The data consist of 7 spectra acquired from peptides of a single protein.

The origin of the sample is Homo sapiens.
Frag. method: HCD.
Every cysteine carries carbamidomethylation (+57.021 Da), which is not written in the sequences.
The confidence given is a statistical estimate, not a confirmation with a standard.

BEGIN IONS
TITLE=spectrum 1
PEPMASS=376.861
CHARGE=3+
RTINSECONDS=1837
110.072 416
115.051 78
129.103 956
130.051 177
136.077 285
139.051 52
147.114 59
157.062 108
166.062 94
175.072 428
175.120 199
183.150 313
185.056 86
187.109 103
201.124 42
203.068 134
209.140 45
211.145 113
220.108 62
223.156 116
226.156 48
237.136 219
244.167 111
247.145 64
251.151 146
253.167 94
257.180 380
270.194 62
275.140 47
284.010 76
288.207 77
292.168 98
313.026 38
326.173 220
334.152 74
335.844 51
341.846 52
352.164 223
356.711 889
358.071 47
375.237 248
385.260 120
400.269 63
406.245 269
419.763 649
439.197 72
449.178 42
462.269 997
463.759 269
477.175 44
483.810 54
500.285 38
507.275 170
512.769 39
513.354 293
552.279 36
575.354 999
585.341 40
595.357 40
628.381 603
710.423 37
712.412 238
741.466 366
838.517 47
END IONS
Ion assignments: 175.12 = y1, 288.21 = y2, 375.24 = y3, 462.27 = y4, 575.35 = y5, 712.41 = y6, 356.71 = y6++, 406.25 = y7++, 463.76 = y8++, 507.28 = y9++, 203.07 = b2, 270.19 = y2-H2O, 185.06 = b2-H2O, 175.07 = a2, 201.12 = internal IS, 209.14 = internal VH-CO, 223.16 = internal HI-CO, 237.14 = internal VH, 251.15 = internal HI, 352.16 = internal DVH, 439.20 = internal SDVH, 110.07 = imm H
Proposed sequence: DSDVHISSLR (very high)

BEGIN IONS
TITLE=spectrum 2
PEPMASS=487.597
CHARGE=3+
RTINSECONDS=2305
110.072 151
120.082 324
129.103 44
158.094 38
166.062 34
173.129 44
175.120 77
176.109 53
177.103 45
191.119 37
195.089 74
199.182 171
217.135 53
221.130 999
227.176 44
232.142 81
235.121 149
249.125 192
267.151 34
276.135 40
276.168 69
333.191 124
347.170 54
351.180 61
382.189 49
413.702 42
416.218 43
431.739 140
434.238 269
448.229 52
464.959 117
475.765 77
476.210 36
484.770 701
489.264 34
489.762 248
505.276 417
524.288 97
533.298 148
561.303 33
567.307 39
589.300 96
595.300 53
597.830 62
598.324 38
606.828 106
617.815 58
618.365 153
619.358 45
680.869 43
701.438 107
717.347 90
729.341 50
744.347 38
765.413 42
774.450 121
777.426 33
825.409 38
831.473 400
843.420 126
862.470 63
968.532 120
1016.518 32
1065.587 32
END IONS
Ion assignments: 175.12 = y1, 276.17 = y2, 333.19 = y3, 434.24 = y4, 505.28 = y5, 618.37 = y6, 774.45 = y8, 831.47 = y9, 968.53 = y10, 484.77 = y10++, 1065.59 = y11, 533.30 = y11++, 606.83 = y12++, 249.13 = b2, 744.35 = b7, 843.42 = b8, 158.09 = y1-NH3, 475.77 = y10-H2O++, 524.29 = y11-H2O++, 597.83 = y12-H2O++, 825.41 = b8-H2O, 221.13 = a2, 195.09 = internal HG, 235.12 = internal PH, 351.18 = internal HGGV, 382.19 = internal FPH, 110.07 = imm H, 120.08 = imm F
Proposed sequence: TFFPHGGVIATGTR (very high)

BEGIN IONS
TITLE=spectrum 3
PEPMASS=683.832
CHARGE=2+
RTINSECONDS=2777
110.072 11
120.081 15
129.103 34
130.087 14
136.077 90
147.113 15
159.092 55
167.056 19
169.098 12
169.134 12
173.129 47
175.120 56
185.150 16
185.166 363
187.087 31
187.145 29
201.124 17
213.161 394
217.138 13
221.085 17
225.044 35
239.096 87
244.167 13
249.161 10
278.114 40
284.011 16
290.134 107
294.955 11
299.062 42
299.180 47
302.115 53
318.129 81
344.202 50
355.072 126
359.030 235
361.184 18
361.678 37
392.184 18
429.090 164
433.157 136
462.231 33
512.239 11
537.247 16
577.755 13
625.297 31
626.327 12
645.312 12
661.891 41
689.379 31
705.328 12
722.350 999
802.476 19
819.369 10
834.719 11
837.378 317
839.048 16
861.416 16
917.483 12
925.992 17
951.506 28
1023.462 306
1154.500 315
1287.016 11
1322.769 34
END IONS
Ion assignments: 175.12 = y1, 361.18 = y3, 462.23 = y4, 625.30 = y5, 722.35 = y6, 361.68 = y6++, 837.38 = y7, 1023.46 = y8, 1154.50 = y9, 577.76 = y9++, 213.16 = b2, 344.20 = b3, 645.31 = b5, 705.33 = y6-NH3, 819.37 = y7-H2O, 185.17 = a2, 290.13 = internal MW-CO, 302.12 = internal WD, 318.13 = internal MW, 433.16 = internal MWD, 136.08 = imm Y, 159.09 = imm W
Proposed sequence: VIMWDPYTGER (very high)

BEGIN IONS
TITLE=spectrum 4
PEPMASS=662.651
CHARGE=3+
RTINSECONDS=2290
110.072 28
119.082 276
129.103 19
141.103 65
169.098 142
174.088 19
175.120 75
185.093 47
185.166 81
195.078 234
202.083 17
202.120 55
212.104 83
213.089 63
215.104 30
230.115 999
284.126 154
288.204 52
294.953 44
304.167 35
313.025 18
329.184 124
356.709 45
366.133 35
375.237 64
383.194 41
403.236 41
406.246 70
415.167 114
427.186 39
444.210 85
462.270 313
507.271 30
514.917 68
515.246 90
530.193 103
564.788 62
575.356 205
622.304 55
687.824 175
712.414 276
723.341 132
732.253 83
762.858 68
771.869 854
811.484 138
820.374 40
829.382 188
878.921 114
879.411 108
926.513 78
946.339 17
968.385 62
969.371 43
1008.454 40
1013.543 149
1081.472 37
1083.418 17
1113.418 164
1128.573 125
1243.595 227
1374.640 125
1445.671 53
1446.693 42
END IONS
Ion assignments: 175.12 = y1, 288.20 = y2, 375.24 = y3, 462.27 = y4, 575.36 = y5, 712.41 = y6, 356.71 = y6++, 811.48 = y7, 406.25 = y7++, 926.51 = y8, 1013.54 = y9, 507.27 = y9++, 1128.57 = y10, 564.79 = y10++, 1243.60 = y11, 622.30 = y11++, 1374.64 = y12, 687.82 = y12++, 1445.67 = y13, 723.34 = y13++, 771.87 = y14++, 829.38 = y15++, 878.92 = y16++, 230.12 = b2, 329.18 = b3, 444.21 = b4, 762.86 = y14-H2O++, 820.37 = y15-H2O++, 212.10 = b2-H2O, 213.09 = b2-NH3, 427.19 = b4-NH3, 202.12 = a2, 141.10 = internal PA-CO, 169.10 = internal PA, 215.10 = internal VD, 284.13 = internal DPA, 383.19 = internal VDPA, 415.17 = internal DPAM, 530.19 = internal PAMDD, 110.07 = imm H
Proposed sequence: TQVDPAMDDSDVHISSLR (very high)

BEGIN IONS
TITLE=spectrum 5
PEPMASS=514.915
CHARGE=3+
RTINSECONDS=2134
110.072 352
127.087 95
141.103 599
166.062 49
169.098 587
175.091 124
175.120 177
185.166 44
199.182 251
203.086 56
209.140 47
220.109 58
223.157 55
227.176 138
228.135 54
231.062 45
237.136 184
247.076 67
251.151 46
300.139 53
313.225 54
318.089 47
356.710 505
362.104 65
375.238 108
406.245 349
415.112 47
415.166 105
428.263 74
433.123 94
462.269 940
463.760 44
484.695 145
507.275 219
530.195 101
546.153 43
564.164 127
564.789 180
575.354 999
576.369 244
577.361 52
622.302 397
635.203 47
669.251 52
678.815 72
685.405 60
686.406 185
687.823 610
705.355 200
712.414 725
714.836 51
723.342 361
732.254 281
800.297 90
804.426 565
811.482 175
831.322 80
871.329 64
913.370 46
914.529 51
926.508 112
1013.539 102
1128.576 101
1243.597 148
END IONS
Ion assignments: 175.12 = y1, 375.24 = y3, 462.27 = y4, 575.35 = y5, 712.41 = y6, 356.71 = y6++, 811.48 = y7, 406.25 = y7++, 926.51 = y8, 463.76 = y8++, 1013.54 = y9, 507.28 = y9++, 1128.58 = y10, 564.79 = y10++, 1243.60 = y11, 622.30 = y11++, 687.82 = y12++, 723.34 = y13++, 169.10 = b2, 300.14 = b3, 415.17 = b4, 530.20 = b5, 732.25 = b7, 831.32 = b8, 484.70 = b9++, 678.82 = y12-H2O++, 141.10 = a2, 175.09 = internal AM-CO, 203.09 = internal AM, 209.14 = internal VH-CO, 223.16 = internal HI-CO, 231.06 = internal DD, 237.14 = internal VH, 247.08 = internal MD, 251.15 = internal HI, 362.10 = internal MDD, 433.12 = internal DDSD, 110.07 = imm H
Proposed sequence: PAMDDSDVHISSLR (very high)

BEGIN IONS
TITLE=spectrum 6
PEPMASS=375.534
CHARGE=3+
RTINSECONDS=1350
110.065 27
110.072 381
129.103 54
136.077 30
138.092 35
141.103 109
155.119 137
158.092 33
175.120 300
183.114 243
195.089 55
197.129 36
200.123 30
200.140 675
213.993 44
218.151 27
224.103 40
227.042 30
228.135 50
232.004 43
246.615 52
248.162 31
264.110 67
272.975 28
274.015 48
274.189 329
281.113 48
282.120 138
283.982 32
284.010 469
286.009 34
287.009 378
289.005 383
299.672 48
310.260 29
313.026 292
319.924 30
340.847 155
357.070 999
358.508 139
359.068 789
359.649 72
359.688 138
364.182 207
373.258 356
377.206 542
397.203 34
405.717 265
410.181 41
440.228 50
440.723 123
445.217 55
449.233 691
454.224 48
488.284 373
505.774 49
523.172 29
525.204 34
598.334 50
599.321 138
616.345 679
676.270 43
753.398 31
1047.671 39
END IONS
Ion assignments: 175.12 = y1, 274.19 = y2, 373.26 = y3, 488.28 = y4, 616.35 = y5, 753.40 = y6, 377.21 = y6++, 405.72 = y7++, 449.23 = y8++, 505.77 = y9++, 228.14 = b2, 158.09 = y1-NH3, 598.33 = y5-H2O, 599.32 = y5-NH3, 299.67 = y5-H2O++, 397.20 = y7-NH3++, 440.23 = y8-H2O++, 440.72 = y8-NH3++, 246.62 = b5-NH3++, 200.14 = a2, 195.09 = internal GH, 264.11 = internal SGH-H2O, 282.12 = internal SGH, 410.18 = internal SGHQ, 110.07 = imm H
Proposed sequence: NLSGHQDVVR (very high)

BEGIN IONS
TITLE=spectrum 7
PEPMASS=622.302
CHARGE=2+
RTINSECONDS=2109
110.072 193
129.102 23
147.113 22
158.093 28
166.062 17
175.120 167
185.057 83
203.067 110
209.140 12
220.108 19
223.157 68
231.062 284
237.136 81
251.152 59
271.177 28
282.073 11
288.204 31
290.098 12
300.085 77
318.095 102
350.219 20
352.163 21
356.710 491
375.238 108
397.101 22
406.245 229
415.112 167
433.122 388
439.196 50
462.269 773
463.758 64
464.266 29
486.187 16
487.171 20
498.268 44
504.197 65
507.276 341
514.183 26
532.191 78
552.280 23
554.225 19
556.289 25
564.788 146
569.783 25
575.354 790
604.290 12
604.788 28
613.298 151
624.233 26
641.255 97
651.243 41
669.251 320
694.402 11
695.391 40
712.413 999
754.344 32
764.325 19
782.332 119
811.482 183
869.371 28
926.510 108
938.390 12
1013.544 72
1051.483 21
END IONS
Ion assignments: 175.12 = y1, 288.20 = y2, 375.24 = y3, 462.27 = y4, 575.35 = y5, 712.41 = y6, 356.71 = y6++, 811.48 = y7, 406.25 = y7++, 926.51 = y8, 463.76 = y8++, 1013.54 = y9, 507.28 = y9++, 564.79 = y10++, 231.06 = b2, 318.10 = b3, 433.12 = b4, 532.19 = b5, 669.25 = b6, 782.33 = b7, 869.37 = b8, 158.09 = y1-NH3, 271.18 = y2-NH3, 694.40 = y6-H2O, 695.39 = y6-NH3, 498.27 = y9-H2O++, 300.09 = b3-H2O, 415.11 = b4-H2O, 514.18 = b5-H2O, 651.24 = b6-H2O, 764.33 = b7-H2O, 938.39 = b9-H2O, 1051.48 = b10-H2O, 203.07 = a2, 290.10 = a3, 504.20 = a5, 641.26 = a6, 754.34 = a7, 613.30 = parent-H2O++, 209.14 = internal VH-CO, 223.16 = internal HI-CO, 237.14 = internal VH, 251.15 = internal HI, 350.22 = internal VHI, 352.16 = internal DVH, 439.20 = internal SDVH, 110.07 = imm H
Proposed sequence: DDSDVHISSLR (very high)

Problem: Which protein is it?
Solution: WD repeat and SOCS box-containing protein 2 (WSB2, Q9NYS7).

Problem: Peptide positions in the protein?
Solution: NLSGHQDVVR (148-157), VIMWDPYTGER (263-273), TQVDPAMDDSDVHISSLR (280-297), PAMDDSDVHISSLR (284-297), DDSDVHISSLR (287-297), DSDVHISSLR (288-297), TFFPHGGVIATGTR (340-353).

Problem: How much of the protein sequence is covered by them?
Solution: The covered part amounts to 53 of 404 residues (13%).